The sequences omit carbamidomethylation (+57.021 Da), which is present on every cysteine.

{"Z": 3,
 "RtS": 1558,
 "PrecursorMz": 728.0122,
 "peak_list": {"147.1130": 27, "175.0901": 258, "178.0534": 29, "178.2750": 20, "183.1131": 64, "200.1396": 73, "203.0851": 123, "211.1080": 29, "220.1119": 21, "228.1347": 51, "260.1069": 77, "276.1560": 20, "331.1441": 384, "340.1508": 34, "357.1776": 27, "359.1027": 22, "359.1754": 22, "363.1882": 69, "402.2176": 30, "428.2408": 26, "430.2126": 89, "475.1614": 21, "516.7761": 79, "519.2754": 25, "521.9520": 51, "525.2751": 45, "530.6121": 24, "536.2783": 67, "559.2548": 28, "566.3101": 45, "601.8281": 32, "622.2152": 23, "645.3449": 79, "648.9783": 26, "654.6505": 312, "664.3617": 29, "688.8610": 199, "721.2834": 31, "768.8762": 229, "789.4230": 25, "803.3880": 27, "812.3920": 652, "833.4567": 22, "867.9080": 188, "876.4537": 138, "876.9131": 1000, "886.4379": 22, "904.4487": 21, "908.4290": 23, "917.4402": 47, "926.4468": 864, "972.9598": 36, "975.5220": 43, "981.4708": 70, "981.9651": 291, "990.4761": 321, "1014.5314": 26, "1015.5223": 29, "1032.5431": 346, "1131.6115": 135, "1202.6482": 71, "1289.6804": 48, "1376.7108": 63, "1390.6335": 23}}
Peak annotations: y1 +K at 147.11 | y2 +E at 276.16 | y3 +S at 363.19 | y5 +GV at 519.28 | y7 +NR at 789.42 | y8 +S at 876.45 | y9 +V at 975.52 | y10 +G at 1032.54 | y10++ at 516.78 | y11 +V at 1131.61 | y11++ at 566.31 | y12 +A at 1202.65 | y12++ at 601.83 | y13 +S at 1289.68 | y13++ at 645.34 | y14 +S at 1376.71 | y14++ at 688.86 | y15++ +C at 768.88 | y16++ +S at 812.39 | y17++ +E at 876.91 | y18++ +V at 926.45 | y19++ +Q at 990.48 | b2 +AM at 203.09 | b3 +Q at 331.14 | b4 +V at 430.21 | b5 +E at 559.25 | y10-H2O at 1014.53 | y10-NH3 at 1015.52 | y16-H2O++ at 803.39 | y17-H2O++ at 867.91 | y18-H2O++ at 917.44 | y19-H2O++ at 981.47 | y19-NH3++ at 981.97 | a2 at 175.09 | a4 at 402.22 | internal-QV-CO at 200.14 | internal-QV at 228.13 | internal-MQ at 260.11 | internal-QVE at 357.18 | internal-MQV at 359.18
Best candidate: AMQVESCSSAVGVSNRGVSEK
Certainty: 0.99
Mass error: -0.3 ppm
Bonds covered: 17 of 20
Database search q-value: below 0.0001
Measured neutral mass: 2181.015 Da

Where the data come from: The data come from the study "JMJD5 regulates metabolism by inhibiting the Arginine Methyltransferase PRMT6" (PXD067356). The study covers Homo sapiens and Mus musculus. Conditions of this sample: genotype: JMJD5 wild type. The enzyme used for digestion was trypsin. MS2 spectra: HCD, acquired on Orbitrap Fusion Lumos.